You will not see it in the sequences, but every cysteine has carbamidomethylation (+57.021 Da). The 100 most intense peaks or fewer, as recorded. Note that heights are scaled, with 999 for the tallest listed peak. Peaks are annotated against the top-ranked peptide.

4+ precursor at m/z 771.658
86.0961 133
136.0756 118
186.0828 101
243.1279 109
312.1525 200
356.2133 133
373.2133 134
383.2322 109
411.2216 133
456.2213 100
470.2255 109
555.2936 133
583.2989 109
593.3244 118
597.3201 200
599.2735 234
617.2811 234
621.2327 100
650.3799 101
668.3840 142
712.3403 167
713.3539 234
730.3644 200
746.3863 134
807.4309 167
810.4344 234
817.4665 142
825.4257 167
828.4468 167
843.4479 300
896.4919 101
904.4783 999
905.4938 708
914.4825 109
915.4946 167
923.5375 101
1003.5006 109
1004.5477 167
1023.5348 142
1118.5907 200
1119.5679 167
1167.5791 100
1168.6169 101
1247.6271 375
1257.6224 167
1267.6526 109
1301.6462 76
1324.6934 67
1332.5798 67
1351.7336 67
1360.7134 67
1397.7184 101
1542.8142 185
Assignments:
593.32 y5
807.43 y7
904.48 y8
1118.59 y10
1247.63 y11
1360.71 y12
617.28 b6
730.36 b7
843.45 b8
914.48 b9
1397.72 b14
1168.62 y22-H2O++
470.23 b5-H2O
599.27 b6-H2O
712.34 b7-H2O
825.43 b8-H2O
896.49 b9-H2O
86.10 Imm-L/I
Candidates:
1. DTGTIEIIAPLSGEIVNIEDVPDVVFAEK (good)
Modified residues: none | Calculated monoisotopic mass: 3082.5962 Da | Matched intensity: 43% | Bonds covered: 11 of 28 | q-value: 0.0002 | Source protein: PTS system glucose-specific EIIA component (crr, P69783) | Location: 17-45 | Stretches of unproven order: D1-E6, P10-E14, I15-N17, D20-V21, D23-V24, V25-K29

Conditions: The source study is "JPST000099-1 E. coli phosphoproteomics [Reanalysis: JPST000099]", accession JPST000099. Species: Escherichia coli. Sample conditions: extract: phosphopeptide enrichment. The digest was prepared with trypsin. The instrument used was TripleTOF 5600.